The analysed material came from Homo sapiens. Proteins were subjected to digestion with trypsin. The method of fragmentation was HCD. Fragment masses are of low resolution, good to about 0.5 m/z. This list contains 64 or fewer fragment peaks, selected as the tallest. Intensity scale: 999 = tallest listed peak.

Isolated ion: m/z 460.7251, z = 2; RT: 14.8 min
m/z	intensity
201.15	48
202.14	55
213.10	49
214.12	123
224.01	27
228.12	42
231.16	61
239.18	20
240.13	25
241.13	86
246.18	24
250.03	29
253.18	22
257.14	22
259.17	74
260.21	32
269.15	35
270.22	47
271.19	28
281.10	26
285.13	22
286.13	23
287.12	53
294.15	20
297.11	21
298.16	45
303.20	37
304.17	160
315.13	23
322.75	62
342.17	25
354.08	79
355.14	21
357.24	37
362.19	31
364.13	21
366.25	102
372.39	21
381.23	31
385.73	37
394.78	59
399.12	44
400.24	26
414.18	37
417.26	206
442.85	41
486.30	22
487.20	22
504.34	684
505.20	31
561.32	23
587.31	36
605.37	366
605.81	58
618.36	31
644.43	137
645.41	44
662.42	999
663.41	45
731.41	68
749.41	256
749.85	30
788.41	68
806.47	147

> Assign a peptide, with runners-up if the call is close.
GGGSGTSLER - 99%

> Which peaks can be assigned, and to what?
304.17 y_2+; 504.34 y_4+; 605.37 y_5+; 662.42 y_6+; 749.41 y_7+; 806.47 y_8+; 259.17 b_4+; 644.43 y_6-H2O+; 731.41 y_7-H2O+; 366.25 y_7-H2O++; 788.41 y_8-H2O+; 241.13 b_4-H2O+; 298.16 b_5-H2O+; 231.16 a_4+; 417.26 y_3+ or b_6+; 505.20 y_4+ isotope; 663.41 y_6+ isotope

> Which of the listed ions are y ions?
y2, y4, y5, y6, y7 and y8.

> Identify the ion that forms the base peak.
It is y_6+ at m/z 662.42: the last 6 residues (GTSLER), charge 1+.

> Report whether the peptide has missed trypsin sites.
No missed cleavages.

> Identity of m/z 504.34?
m/z 504.34 corresponds to y_4+, i.e. the last 4 residues (SLER), charge 1+.